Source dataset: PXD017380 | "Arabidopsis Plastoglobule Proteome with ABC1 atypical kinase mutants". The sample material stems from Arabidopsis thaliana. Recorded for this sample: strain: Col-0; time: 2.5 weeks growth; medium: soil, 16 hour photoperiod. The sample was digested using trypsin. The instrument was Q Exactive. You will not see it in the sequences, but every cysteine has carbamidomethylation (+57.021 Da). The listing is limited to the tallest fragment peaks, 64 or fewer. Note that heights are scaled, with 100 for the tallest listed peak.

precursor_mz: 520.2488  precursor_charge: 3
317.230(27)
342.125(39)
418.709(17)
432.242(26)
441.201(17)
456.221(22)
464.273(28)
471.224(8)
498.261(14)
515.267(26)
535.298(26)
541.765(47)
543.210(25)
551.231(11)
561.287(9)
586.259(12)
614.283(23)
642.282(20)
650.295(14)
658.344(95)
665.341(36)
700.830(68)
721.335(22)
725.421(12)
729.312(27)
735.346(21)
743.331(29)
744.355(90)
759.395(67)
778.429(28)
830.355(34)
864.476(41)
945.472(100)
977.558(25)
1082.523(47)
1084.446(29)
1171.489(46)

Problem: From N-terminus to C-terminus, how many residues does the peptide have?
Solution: Its length is 14 residues.

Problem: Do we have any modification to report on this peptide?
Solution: No, none.

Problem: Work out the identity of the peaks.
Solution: 432.242 [y(4)] | 561.287 [y(5) +E] | 658.344 [y(6) +P] | 759.395 [y(7) +T] | 945.472 [y(8) +W] | 1082.523 [y(9) +H] | 541.765 [y(9)^2] | 700.830 [y(12)^2 +GNF] | 744.355 [y(13)^2 +S] | 735.346 [y(13)-H2O^2]

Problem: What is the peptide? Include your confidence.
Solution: ASGNFHWTPEDVAK, 0.99

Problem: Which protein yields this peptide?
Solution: Chlorophyll synthase, chloroplastic (CHLG, Q38833), residues 122 to 135; number of other genes with the same peptide: 3.

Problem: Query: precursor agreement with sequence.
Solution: Calculation gives m/z 520.2477, hence an error of +2.2 ppm.

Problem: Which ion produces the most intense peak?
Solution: m/z 945.472 is labelled y(8), which refers to the last 8 residues (WTPEDVAK), charge 1+.